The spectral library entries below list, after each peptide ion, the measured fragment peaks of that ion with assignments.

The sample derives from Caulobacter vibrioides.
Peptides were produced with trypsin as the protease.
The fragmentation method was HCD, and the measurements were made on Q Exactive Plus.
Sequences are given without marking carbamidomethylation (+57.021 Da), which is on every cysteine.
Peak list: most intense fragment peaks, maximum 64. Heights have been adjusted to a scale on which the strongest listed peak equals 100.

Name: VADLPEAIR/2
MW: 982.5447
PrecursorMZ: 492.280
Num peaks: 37
70.066 17 imm. P
72.082 100 imm. V
74.061 3
84.045 3 imm. E-H2O
84.082 10
86.097 39 imm. L/I
87.056 4
88.040 2 imm. D
89.061 2
102.055 3 imm. E
110.072 11
115.087 2
120.081 19
129.102 15
130.065 11
136.076 3
143.082 3
143.118 48 a2
159.092 13
170.061 2
171.113 41 b2
175.119 18 y1
197.129 2
201.123 8
209.103 3
227.103 3 internal PE
228.137 7
232.140 13
286.140 60 b3
293.171 11 y5++
347.167 3
359.240 10 y3
585.335 71 y5
698.419 23 y6
813.448 31 y7
814.441 9
884.484 14 y8
Match confidence: 0.99

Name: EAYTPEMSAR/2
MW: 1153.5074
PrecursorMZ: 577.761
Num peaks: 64
84.045 6 imm. E-H2O
84.081 36
86.097 14
91.058 3
101.071 5
102.055 7 a1
110.071 8
120.081 73
129.102 44
130.086 34
136.076 100 imm. Y
147.113 53
155.081 10
158.092 2 y1-NH3
167.055 6
173.092 18 a2
175.119 16 y1
183.076 8 b2-H2O
192.102 3
193.097 3
199.107 6
200.139 7
201.087 25 b2
201.123 3
218.150 29
227.103 9
237.123 11
239.094 15
265.118 10
273.144 2
285.009 9
287.151 6
299.062 8
304.175 3
318.144 3
333.189 3 y3
342.130 4
345.665 32 y6++
355.069 29
364.148 3 b3
365.219 12
395.179 11
447.190 8 b4-H2O
448.231 3
464.226 18 y4
468.716 7 y8-H2O++
480.243 3
559.764 2
593.269 9 y5
605.309 3
646.330 2
673.297 3 y6-NH3
674.322 7
690.323 78 y6
717.366 3
789.211 3
789.351 70
848.389 3
905.409 7
936.416 14 y8-H2O
954.427 12 y8
979.463 16
980.454 7
1007.454 11 y9-H2O
Match confidence: 0.99

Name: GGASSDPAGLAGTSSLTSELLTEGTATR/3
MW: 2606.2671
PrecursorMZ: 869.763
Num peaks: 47
186.087 7 b3
199.071 4
199.179 5
215.140 4 internal LT
226.118 4 internal PAG
228.621 5
262.441 4
273.119 6 b4
276.166 14 y2
300.118 8 internal SDP
339.200 4
347.204 13 y3
372.790 4
410.240 4 internal PAGLA
439.155 7
448.250 15 y4
457.166 7 b6-H2O
470.270 5
475.178 19 b6
505.273 81 y5
547.259 5
619.306 4
628.286 5
634.316 48 y6
643.270 7 b8
700.294 5 b9
715.837 5
717.357 5 y7-H2O
735.363 100 y7
750.353 5
813.374 39 b10
830.439 6 y8-H2O
848.446 82 y8
884.404 15 b11
906.466 5
955.538 5
961.536 34 y9
1042.489 5 b13
1090.570 12 y10
1177.611 29 y11
1178.596 10
1198.533 6 b15-H2O
1216.544 8 b15
1278.641 15 y12
1279.659 15
1311.616 6 b16-H2O
1430.675 5 b17
Match confidence: 0.99